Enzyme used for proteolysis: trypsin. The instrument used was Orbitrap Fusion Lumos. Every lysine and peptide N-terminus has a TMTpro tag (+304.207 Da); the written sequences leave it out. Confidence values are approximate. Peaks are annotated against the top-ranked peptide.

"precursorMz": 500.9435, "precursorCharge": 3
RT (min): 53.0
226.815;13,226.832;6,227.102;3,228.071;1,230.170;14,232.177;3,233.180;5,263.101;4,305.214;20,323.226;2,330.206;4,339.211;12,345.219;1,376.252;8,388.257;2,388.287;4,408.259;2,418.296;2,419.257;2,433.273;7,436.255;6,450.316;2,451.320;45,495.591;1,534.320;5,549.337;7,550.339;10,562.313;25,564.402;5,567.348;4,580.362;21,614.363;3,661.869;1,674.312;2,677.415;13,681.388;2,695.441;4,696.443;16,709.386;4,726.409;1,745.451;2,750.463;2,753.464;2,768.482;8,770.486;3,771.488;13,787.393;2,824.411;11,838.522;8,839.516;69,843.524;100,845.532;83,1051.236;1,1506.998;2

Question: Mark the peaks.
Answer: 451.320 = y1, 580.362 = y2, 677.415 = y3, 339.211 = y3^2+, 376.252 = b1, 433.273 = b2, 562.313 = b3, 709.386 = b4, 824.411 = b5, 330.206 = y3-H2O^2+, 534.320 = a3, 681.388 = a4, 305.214 = whole tag

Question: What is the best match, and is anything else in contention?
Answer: AGEFDPEK [0.99]

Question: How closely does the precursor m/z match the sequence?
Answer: We calculate m/z 500.9445, so the error is -2.0 ppm.